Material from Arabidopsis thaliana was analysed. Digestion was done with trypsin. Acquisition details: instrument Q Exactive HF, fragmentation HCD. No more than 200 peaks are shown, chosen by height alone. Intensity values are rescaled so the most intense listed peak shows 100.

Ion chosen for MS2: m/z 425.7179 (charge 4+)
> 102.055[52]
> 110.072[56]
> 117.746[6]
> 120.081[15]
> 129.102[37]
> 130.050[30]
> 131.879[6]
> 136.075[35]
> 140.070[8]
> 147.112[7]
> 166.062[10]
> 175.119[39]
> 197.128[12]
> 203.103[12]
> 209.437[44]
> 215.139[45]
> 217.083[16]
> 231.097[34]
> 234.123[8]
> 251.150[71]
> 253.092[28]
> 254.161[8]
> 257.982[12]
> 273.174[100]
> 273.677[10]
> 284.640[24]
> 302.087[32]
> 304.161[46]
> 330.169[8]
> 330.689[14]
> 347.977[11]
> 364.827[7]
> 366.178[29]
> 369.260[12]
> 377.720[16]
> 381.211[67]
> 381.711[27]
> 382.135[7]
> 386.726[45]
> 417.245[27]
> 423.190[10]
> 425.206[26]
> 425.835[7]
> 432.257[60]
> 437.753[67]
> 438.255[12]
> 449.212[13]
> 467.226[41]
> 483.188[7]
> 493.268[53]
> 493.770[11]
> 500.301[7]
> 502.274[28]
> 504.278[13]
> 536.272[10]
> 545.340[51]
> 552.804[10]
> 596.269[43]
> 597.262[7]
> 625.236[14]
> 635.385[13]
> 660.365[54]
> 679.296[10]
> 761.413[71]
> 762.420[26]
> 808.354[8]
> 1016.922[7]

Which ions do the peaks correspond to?
y1 +R (175.119); y2 +E (304.161); y3 +K (432.257); y4 +L (545.340); y4^2 (273.174); y5 +D (660.365); y5^2 (330.689); y6 +T (761.413); y6^2 (381.211); y7^2 +I (437.753); y8^2 +E (502.274); y9^2 +T (552.804); b2 +LH (251.150); b3 +D (366.178); b4 +T (467.226); b5 +E (596.269); y8-H2O^2 (493.268); b4-H2O (449.212); b7-H2O (808.354); internal-IT-H2O (197.128); internal-TE-CO (203.103); internal-IT (215.139); internal-DT (217.083); internal-TE (231.097); internal-HD (253.092); internal-ITD (330.169); imm E (102.055); imm H (110.072); y4^2 M+1 (273.677); y6^2 M+1 (381.711); y7^2 M+1 (438.255); y8-H2O^2 M+1 (493.770); y6 M+1 (762.420)

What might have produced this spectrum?
LHDTETEITDLKER
Assignment confidence: very high, 99%

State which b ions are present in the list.
b2, b3, b4 and b5.

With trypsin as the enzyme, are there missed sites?
Count: 1. Location: after K12.

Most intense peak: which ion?
m/z 273.174 is assigned as y4^2, that is, the last 4 residues (LKER), charge 2+.

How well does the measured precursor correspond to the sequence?
Taking 425.7179 as the calculated m/z, the error equals 0.0 ppm.